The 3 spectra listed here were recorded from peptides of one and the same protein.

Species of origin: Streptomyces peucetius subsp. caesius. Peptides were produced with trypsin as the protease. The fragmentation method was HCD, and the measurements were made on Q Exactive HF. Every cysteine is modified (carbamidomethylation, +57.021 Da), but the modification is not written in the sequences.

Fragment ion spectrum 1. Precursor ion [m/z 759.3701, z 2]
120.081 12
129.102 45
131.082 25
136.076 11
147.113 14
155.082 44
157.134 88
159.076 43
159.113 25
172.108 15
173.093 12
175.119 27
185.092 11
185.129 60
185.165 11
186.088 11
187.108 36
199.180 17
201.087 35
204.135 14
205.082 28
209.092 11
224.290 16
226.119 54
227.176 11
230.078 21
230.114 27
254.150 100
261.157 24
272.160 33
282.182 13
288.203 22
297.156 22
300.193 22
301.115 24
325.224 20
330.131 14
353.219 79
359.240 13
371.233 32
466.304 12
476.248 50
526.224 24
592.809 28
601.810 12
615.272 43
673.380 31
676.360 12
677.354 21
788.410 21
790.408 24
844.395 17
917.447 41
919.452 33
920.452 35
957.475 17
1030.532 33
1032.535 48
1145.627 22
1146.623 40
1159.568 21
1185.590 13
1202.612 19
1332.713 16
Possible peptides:
- SAAEEIEDWQLAR (confident, 99%)
Fragment matches:
m/z 175.119: y1
m/z 359.240: y3
m/z 673.380: y5
m/z 788.410: y6
m/z 917.447: y7
m/z 1030.532: y8
m/z 1159.568: y9
m/z 159.076: b2
m/z 230.114: b3
m/z 131.082: a2

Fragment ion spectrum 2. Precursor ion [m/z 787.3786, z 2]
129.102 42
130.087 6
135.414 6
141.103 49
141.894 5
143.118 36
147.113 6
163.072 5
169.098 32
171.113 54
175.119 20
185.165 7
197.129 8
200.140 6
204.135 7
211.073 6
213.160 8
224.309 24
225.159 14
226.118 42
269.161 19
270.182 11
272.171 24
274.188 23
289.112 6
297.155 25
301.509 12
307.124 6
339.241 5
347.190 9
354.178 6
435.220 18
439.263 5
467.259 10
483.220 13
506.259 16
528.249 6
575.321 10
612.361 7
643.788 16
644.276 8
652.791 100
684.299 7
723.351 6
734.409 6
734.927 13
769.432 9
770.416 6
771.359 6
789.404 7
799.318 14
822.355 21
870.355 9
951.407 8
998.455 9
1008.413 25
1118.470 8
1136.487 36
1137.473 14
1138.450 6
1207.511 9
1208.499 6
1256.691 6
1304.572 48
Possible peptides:
- GLVPAGAGESNDAKGSGS (confident, 99%)
Fragment matches:
m/z 163.072: y2
m/z 307.124: y4
m/z 435.220: y5
m/z 506.259: y6
m/z 822.355: y9
m/z 951.407: y10
m/z 1008.413: y11
m/z 1136.487: y13
m/z 1207.511: y14
m/z 1304.572: y15
m/z 652.791: y15++
m/z 171.113: b2
m/z 270.182: b3
m/z 289.112: y4-H2O
m/z 1118.470: y13-H2O
m/z 643.788: y15-H2O++
m/z 644.276: y15-NH3++
m/z 143.118: a2
m/z 141.103: internal PA-CO
m/z 169.098: internal PA
m/z 185.165: internal LV-CO
m/z 197.129: internal VP
m/z 200.140: internal AK
m/z 213.160: internal LV
m/z 226.118: internal PAG
m/z 297.155: internal PAGA
m/z 354.178: internal PAGAG
m/z 483.220: internal PAGAGE

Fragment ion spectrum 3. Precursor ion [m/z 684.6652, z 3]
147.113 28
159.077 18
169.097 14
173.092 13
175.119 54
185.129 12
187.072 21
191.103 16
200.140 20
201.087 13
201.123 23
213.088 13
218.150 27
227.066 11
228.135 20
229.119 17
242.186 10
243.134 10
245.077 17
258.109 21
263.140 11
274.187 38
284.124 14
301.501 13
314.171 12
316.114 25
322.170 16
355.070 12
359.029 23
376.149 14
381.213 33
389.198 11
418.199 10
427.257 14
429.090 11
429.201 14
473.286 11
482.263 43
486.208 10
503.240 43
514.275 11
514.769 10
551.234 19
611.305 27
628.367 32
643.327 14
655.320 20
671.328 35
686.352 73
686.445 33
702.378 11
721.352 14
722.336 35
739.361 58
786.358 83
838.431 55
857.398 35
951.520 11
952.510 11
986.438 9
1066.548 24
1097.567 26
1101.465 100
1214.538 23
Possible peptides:
- MTRNPADAEDLVQETYAK (confident, 99%)
Fragment matches:
m/z 147.113: y1
m/z 218.150: y2
m/z 381.213: y3
m/z 482.263: y4
m/z 611.305: y5
m/z 739.361: y6
m/z 838.431: y7
m/z 951.520: y8
m/z 1066.548: y9
m/z 389.198: b3
m/z 503.240: b4
m/z 671.328: b6
m/z 786.358: b7
m/z 857.398: b8
m/z 429.201: b8++
m/z 986.438: b9
m/z 1101.465: b10
m/z 551.234: b10++
m/z 1214.538: b11
m/z 200.140: y2-H2O
m/z 201.123: y2-NH3
m/z 722.336: y6-NH3
m/z 486.208: b4-NH3
m/z 159.077: internal AD-CO
m/z 169.097: internal PA
m/z 173.092: internal AE-CO
m/z 187.072: internal AD
m/z 201.087: internal AE
m/z 227.066: internal ED-H2O
m/z 228.135: internal VQ
m/z 229.119: internal DL
m/z 245.077: internal ED
m/z 258.109: internal QE
m/z 284.124: internal PAD
m/z 316.114: internal DAE

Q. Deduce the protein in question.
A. Sigma-70 family RNA polymerase sigma factor (OGH68_24415, A0ABY6IL79).

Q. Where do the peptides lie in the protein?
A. MTRNPADAEDLVQETYAK (48-65), SAAEEIEDWQLAR (105-117), GLVPAGAGESNDAKGSGS (204-221).

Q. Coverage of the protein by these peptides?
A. 49 of 221 residues; coverage 22%.